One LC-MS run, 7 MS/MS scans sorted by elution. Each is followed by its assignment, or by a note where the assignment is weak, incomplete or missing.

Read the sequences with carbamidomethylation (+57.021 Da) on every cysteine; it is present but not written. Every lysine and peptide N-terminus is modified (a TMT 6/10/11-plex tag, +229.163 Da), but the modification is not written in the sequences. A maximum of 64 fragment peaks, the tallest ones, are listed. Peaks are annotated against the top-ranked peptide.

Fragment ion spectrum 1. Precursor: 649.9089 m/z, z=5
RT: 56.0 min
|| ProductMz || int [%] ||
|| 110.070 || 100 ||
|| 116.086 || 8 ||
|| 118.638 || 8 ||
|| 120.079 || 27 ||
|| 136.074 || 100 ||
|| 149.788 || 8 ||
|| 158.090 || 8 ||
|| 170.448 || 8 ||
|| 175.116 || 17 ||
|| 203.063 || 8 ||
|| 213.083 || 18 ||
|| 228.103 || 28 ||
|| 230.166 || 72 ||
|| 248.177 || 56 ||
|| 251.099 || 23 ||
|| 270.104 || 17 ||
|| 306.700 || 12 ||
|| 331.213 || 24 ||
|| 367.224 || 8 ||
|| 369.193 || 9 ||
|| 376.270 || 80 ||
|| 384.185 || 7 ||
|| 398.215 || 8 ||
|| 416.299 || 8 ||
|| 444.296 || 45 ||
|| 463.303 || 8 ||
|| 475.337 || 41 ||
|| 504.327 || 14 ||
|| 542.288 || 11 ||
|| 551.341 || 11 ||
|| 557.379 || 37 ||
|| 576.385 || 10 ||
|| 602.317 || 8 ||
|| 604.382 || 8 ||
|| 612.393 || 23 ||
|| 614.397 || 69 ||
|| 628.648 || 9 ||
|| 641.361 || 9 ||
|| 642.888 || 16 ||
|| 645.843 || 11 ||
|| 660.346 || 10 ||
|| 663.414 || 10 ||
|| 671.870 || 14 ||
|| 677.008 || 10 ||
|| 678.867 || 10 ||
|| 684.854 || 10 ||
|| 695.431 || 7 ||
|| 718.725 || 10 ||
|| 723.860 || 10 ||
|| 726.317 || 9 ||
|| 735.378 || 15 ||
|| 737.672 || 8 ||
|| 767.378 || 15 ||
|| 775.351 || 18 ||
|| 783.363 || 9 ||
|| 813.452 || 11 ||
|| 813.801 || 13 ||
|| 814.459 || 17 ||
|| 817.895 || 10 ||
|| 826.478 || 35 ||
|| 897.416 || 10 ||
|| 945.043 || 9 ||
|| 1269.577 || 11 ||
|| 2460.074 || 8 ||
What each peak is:
| m/z | ion |
|---|---|
| 110.07 | H immonium |
| 136.07 | Y immonium |
| 203.06 | SD internal |
| 213.08 | PD internal |
| 230.17 | cleaved tag |
| 251.10 | YS internal |
| 270.10 | GPD internal |
| 306.70 | y3++ |
| 331.21 | b1 |
| 376.27 | y1 |
| 416.30 | a2 |
| 444.30 | b2 |
| 475.34 | y2 |
| 557.38 | b3 |
| 612.39 | y3 |
| 614.40 | b4 |
| 695.43 | y4-CH4SO |
| 735.38 | y11-CH4SO++ |
| 767.38 | y11++ |
| 826.48 | b6 |
| 897.42 | y13-H2O++ |
Best hit: TLLGPDYSDENDYTHTSYNAM(+15.99)HVK (confidence 90%)
Matched intensity: 59%
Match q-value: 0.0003
Residues the ladder does not order: P5-D6, Y7-Y13, T14-M21

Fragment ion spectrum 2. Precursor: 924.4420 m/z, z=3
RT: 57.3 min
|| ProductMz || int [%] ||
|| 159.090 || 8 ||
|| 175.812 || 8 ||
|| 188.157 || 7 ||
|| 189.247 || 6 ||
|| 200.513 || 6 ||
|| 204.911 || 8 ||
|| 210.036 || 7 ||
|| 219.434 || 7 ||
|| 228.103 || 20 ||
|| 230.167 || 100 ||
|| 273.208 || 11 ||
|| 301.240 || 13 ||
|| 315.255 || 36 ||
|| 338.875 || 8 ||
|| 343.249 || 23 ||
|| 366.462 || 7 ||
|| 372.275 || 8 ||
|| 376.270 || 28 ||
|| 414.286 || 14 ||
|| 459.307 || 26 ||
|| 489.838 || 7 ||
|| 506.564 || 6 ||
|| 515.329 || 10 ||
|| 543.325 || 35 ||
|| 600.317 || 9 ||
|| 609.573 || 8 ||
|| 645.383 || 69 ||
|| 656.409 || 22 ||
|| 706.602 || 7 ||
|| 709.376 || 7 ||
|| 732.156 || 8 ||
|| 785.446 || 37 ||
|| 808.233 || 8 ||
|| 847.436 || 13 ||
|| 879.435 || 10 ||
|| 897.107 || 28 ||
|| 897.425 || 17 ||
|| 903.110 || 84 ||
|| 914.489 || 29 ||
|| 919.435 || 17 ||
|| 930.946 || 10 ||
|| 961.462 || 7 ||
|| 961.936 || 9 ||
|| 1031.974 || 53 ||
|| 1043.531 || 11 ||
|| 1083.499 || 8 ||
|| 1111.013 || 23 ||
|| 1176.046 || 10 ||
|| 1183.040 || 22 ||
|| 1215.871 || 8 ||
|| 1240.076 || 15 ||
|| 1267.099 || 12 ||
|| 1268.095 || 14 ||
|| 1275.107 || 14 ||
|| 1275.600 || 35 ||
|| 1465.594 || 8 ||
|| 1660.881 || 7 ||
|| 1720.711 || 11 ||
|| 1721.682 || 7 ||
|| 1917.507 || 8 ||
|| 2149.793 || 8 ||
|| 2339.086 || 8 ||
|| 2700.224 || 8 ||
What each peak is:
| m/z | ion |
|---|---|
| 159.09 | W immonium |
| 230.17 | cleaved tag |
| 315.26 | a1 |
| 343.25 | b1 |
| 376.27 | y1 |
| 414.29 | b2 |
| 459.31 | y2-CH4SO |
| 515.33 | a3 |
| 543.33 | b3 |
| 600.32 | b8++ |
| 645.38 | y3-CH4SO |
| 656.41 | b4 |
| 709.38 | y3 |
| 785.45 | b5 |
| 847.44 | y5-CH4SO |
| 903.11 | precursor-CH4SO+++ |
| 914.49 | b6 |
| 930.95 | b15++ |
| 1031.97 | b17++ |
| 1043.53 | b7 |
Best hit: IAELEEERSQGSTSNSDWM(+15.99)K (confidence 99%)
Matched intensity: 57%
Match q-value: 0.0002
Residues the ladder does not order: S9-N15, S16-D17, W18-M19

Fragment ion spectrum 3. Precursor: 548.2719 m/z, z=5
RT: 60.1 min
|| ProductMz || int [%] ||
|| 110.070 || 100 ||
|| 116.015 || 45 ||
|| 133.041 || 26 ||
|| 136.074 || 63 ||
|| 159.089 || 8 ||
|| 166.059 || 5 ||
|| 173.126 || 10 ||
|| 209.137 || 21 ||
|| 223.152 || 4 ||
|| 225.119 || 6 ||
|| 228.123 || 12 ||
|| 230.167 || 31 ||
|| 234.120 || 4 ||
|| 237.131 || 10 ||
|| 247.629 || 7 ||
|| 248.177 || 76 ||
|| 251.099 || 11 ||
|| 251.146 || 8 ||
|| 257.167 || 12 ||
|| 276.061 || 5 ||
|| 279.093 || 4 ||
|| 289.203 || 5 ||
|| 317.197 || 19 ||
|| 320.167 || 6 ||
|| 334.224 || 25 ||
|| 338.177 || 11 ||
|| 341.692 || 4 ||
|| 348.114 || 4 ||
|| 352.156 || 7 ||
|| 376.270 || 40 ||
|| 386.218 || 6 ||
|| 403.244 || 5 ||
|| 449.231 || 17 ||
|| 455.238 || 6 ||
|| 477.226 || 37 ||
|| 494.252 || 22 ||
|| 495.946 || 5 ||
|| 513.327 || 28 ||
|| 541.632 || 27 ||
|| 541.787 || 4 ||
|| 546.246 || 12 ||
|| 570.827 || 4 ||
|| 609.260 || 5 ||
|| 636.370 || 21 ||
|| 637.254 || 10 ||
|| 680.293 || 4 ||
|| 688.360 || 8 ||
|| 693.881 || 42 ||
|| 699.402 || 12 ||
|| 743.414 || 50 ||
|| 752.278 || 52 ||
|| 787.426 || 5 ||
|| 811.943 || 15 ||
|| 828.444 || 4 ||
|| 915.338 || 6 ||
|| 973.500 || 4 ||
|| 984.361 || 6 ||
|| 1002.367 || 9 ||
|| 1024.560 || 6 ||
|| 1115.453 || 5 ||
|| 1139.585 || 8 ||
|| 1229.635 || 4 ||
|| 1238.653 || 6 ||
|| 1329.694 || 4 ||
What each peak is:
| m/z | ion |
|---|---|
| 110.07 | H immonium |
| 136.07 | Y immonium |
| 289.20 | a1 |
| 317.20 | b1 |
| 376.27 | y1 |
| 1139.59 | b7 |
| 1238.65 | b8 |
Best hit: SFHDFYLVM(+15.99)PFM(+15.99)QTDLQK (confidence 60%); or none of these (confidence 40%)

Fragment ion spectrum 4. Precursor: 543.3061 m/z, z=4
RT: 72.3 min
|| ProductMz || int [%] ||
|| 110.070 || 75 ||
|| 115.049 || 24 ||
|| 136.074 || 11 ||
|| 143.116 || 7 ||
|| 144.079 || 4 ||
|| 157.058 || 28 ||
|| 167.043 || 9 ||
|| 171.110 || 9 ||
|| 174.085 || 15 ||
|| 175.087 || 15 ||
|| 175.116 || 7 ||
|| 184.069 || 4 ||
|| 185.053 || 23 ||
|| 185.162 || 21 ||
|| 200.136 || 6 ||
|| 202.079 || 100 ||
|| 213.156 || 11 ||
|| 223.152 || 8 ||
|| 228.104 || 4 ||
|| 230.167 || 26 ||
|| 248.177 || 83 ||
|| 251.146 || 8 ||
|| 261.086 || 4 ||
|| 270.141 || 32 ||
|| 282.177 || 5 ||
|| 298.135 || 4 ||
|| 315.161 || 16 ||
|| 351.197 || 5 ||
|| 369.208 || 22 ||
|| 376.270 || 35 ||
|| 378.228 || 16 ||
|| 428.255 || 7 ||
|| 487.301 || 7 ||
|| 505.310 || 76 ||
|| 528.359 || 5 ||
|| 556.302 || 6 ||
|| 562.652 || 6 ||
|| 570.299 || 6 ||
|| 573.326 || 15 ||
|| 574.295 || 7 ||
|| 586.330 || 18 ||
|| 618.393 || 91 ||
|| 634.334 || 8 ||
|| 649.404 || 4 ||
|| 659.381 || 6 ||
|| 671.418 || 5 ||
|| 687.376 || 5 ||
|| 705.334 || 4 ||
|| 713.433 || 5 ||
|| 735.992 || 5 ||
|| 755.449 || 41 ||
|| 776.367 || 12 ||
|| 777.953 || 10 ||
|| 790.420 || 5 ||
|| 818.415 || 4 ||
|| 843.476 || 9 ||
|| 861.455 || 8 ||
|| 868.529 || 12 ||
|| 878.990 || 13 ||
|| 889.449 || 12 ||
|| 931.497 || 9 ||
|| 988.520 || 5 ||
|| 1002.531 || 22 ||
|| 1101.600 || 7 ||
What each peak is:
| m/z | ion |
|---|---|
| 110.07 | H immonium |
| 230.17 | cleaved tag |
| 376.27 | y1 |
| 378.23 | y4++ |
| 487.30 | y2-H2O |
| 505.31 | y2 |
| 618.39 | y3 |
| 755.45 | y4 |
| 868.53 | y5 |
| 889.45 | b14-NH3++ |
Best hit: SNLVAMEQSILHLEK (confidence 90%)
Matched intensity: 36%
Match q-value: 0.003
Residues the ladder does not order: S1-I10

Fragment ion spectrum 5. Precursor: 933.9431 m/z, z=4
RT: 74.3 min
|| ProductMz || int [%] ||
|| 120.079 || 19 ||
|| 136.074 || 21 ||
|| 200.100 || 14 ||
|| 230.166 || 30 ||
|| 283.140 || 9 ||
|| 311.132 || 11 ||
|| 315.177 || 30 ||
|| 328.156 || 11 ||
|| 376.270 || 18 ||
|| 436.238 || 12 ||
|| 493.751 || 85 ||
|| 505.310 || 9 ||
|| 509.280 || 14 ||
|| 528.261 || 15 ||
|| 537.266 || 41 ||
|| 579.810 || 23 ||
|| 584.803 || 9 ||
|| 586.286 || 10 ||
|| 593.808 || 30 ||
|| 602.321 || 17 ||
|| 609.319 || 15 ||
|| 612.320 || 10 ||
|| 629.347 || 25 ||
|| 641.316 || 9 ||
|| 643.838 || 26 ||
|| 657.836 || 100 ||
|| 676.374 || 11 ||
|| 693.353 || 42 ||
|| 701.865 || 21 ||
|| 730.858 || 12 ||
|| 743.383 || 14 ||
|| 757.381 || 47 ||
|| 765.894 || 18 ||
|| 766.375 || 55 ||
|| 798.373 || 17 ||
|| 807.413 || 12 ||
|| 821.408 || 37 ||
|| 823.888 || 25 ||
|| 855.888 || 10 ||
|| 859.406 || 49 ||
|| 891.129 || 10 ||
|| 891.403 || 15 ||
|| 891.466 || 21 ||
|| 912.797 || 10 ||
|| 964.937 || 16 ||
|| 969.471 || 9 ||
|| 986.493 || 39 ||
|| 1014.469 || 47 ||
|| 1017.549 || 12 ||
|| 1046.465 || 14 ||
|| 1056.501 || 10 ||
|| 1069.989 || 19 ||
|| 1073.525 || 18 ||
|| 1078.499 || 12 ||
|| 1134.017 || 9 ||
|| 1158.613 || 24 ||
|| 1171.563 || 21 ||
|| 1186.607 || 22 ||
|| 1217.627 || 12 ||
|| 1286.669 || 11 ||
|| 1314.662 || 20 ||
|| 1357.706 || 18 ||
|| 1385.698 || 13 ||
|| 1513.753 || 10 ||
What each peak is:
| m/z | ion |
|---|---|
| 120.08 | F immonium |
| 136.07 | Y immonium |
| 200.10 | QA internal |
| 230.17 | cleaved tag |
| 283.14 | YF-CO internal |
| 311.13 | YF internal |
| 315.18 | b3++ |
| 328.16 | QAQ internal |
| 376.27 | y1 |
| 436.24 | b5++ |
| 493.75 | b6++ |
| 505.31 | y2 |
| 528.26 | b7-H2O++ |
| 537.27 | b7++ |
| 584.80 | b8-H2O++ |
| 593.81 | b8++ |
| 609.32 | y8-CH4SO++ |
| 612.32 | b3-NH3 |
| 629.35 | b3 |
| 641.32 | y8++ |
| 657.84 | b9++ |
| 693.35 | b10++ |
| 757.38 | b11++ |
| 766.38 | y11-CH4SO++ |
| 798.37 | y11++ |
| 821.41 | b12++ |
| 823.89 | y12-CH4SO++ |
| 855.89 | y12++ |
| 859.41 | y13-CH4SO++ |
| 891.40 | y13++ |
| 964.94 | y14++ |
| 969.47 | b6-NH3 |
| 986.49 | b6 |
| 1014.47 | y15-CH4SO++ |
| 1017.55 | y6-CH4SO |
| 1046.47 | y15++ |
| 1056.50 | b7-NH3 |
| 1073.53 | b7 |
| 1158.61 | a8 |
| 1186.61 | b8 |
| 1217.63 | y8-CH4SO |
| 1286.67 | a9 |
| 1314.66 | b9 |
| 1357.71 | a10 |
| 1385.70 | b10 |
| 1513.75 | b11 |
Best hit: RQDLEDSLQAQQYFADANEAESWM(+15.99)REK (confidence 99%)
Matched intensity: 80%
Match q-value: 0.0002
Residues the ladder does not order: R1-D3, L4-E5, A17-E19, A20-R25

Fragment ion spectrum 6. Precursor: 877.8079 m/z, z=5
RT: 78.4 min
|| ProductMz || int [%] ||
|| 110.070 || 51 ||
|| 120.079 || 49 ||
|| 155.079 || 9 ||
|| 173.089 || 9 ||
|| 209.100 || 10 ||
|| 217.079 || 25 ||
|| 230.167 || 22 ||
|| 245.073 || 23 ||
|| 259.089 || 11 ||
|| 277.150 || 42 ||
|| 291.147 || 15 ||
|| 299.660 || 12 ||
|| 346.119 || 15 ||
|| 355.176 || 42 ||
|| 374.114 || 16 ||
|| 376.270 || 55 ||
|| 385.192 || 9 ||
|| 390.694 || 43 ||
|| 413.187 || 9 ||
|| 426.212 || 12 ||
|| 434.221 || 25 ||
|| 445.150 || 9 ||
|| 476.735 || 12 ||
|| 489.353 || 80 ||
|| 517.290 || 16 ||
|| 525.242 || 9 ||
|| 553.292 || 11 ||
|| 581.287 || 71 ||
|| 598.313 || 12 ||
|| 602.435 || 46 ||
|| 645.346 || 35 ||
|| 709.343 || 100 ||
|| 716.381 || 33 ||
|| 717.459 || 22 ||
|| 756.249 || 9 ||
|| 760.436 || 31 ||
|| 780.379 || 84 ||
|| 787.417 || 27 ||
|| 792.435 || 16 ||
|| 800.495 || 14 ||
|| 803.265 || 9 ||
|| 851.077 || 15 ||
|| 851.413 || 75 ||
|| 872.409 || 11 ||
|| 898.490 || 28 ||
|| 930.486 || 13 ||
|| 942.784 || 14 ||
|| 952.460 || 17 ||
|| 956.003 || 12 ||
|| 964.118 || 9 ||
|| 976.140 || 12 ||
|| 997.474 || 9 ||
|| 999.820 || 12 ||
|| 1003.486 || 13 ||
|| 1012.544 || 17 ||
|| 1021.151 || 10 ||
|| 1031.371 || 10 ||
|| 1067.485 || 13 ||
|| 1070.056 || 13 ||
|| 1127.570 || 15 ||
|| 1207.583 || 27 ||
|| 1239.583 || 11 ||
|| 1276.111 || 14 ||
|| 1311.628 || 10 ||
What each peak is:
| m/z | ion |
|---|---|
| 110.07 | H immonium |
| 120.08 | F immonium |
| 155.08 | AT-H2O internal |
| 173.09 | AT internal |
| 209.10 | AH internal |
| 217.08 | TD internal |
| 230.17 | cleaved tag |
| 245.07 | DE internal |
| 259.09 | EE internal |
| 346.12 | TDE internal |
| 374.11 | DEE internal |
| 376.27 | y1 |
| 413.19 | GFAH internal |
| 434.22 | b2 |
| 445.15 | DEEA internal |
| 489.35 | y2 |
| 517.29 | b3-CH4SO |
| 553.29 | a3 |
| 581.29 | b3 |
| 602.44 | y3 |
| 645.35 | b4-CH4SO |
| 709.34 | b4 |
| 716.38 | b5-CH4SO |
| 717.46 | y4 |
| 760.44 | y11-CH4SO++ |
| 780.38 | b5 |
| 787.42 | b6-CH4SO |
| 792.44 | y11++ |
| 800.50 | y5-CH4SO |
| 851.41 | b6 |
| 872.41 | y19+++ |
| 898.49 | y13-CH4SO++ |
| 930.49 | y13++ |
| 952.46 | b7 |
| 964.12 | y22+++ |
| 1003.49 | b8-CH4SO |
| 1067.49 | b8 |
| 1207.58 | y18-CH4SO++ |
| 1239.58 | y18++ |
Best hit: M(+15.99)GFQAATDEEAVGFAHCDDLDFEHRQGLQM(+15.99)DILK (confidence 90%)
Matched intensity: 75%
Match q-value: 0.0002
Residues the ladder does not order: M1-G2, E9-V12, G13-A15, C17-D21, F22-E23, H24-M30

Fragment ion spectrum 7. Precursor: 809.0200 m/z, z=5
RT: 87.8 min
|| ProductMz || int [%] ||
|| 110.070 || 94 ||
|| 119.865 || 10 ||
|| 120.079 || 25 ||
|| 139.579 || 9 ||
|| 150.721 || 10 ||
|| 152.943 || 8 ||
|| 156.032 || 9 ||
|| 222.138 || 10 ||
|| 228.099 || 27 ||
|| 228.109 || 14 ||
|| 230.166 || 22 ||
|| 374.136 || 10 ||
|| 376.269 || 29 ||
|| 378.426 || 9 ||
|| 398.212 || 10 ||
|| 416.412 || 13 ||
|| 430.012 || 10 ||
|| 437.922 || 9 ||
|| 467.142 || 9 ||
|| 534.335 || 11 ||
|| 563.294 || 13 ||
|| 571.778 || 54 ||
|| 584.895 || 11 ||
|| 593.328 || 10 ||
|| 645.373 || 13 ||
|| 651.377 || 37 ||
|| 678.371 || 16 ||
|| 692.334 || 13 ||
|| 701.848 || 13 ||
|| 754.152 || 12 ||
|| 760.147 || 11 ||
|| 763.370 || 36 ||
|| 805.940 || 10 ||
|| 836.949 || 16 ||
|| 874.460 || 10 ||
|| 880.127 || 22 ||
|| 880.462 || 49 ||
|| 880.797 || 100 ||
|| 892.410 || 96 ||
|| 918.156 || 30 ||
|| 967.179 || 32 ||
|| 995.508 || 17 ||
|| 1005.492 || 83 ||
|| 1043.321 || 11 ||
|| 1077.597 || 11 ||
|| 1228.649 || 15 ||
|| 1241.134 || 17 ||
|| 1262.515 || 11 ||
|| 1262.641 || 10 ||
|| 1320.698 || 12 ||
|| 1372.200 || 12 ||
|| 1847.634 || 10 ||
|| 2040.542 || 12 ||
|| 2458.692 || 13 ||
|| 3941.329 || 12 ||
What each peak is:
| m/z | ion |
|---|---|
| 110.07 | H immonium |
| 120.08 | F immonium |
| 230.17 | cleaved tag |
| 376.27 | y1 |
| 398.21 | IHF internal |
| 563.29 | b3 |
| 571.78 | b8++ |
| 651.38 | y4 |
| 692.33 | b4 |
| 701.85 | b10++ |
| 763.37 | b5 |
| 836.95 | y11++ |
| 880.46 | y17+++ |
| 880.80 | y17+++ M+1 |
| 892.41 | b6 |
| 918.16 | y18+++ |
| 967.18 | y19+++ |
| 1005.49 | b7 |
Best hit: GFEEAEIHFLPSYKFDIGKDTYDSTSK (confidence 90%)
Matched intensity: 63%
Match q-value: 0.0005
Residues the ladder does not order: G1-E3, P11-D16, I17-D23, S24-S26

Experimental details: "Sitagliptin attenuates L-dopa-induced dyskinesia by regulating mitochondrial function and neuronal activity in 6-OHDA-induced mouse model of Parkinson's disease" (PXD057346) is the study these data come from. Species: Mus musculus. Experimental condition: run type: fraction series; material: striatum; mixed conditions: vehicle + L-dopa and sitagliptin + L-dopa; fraction: fraction 09. The enzyme used for digestion was trypsin. Instrument: Orbitrap Exploris 240 (fragmentation by HCD).